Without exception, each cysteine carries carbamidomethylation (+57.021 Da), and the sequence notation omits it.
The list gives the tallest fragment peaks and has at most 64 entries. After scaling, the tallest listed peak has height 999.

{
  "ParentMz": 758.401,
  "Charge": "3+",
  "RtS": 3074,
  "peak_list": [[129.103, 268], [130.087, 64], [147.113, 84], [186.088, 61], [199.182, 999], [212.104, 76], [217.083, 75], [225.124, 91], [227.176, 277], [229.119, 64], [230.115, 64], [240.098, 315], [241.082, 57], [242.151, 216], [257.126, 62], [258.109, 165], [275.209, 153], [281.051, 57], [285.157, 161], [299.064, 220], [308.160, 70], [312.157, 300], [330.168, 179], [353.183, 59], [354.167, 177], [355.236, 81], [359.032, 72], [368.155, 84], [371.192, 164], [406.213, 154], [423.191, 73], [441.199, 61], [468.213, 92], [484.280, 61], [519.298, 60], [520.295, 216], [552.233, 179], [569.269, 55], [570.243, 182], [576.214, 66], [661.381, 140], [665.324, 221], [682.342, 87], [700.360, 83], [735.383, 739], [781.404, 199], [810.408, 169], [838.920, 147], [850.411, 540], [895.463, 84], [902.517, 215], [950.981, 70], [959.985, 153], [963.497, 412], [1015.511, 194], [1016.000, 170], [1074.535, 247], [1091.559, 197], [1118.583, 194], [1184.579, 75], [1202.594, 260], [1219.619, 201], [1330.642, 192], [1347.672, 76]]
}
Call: LLQELDTLQQQLDSQNMKK (99%)
Modified residues: none; Calculated monoisotopic mass: 2272.1733 Da; Protein match: Intraflagellar transport protein 74 homolog (IFT74, Q96LB3); Position in protein: 240-258
Interpreted peaks: 129.10 y1-H2O, 130.09 y1-NH3, 147.11 y1, 199.18 a2, 217.08 internal DT, 227.18 b2, 229.12 internal LD, 230.12 internal QE-CO, 240.10 internal QE-H2O, 242.15 internal LQ, 257.13 internal QQ, 258.11 internal QE, 275.21 y2, 312.16 internal LDT-H2O, 330.17 internal LDT, 353.18 internal LQE-H2O, 355.24 b3, 371.19 internal LQE, 484.28 b4, 520.30 y4, 735.38 y6, 781.40 y13^2+, 838.92 y14^2+, 850.41 y7, 895.46 y15^2+, 950.98 y16-H2O^2+, 959.99 y16^2+, 963.50 y8, 1015.51 y17-NH3^2+, 1074.54 y9-NH3, 1091.56 y9, 1202.59 y10-NH3, 1219.62 y10, 1330.64 y11-NH3, 1347.67 y11

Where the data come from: The sample comes from Homo sapiens. The protease here was trypsin. Acquired with HCD fragmentation.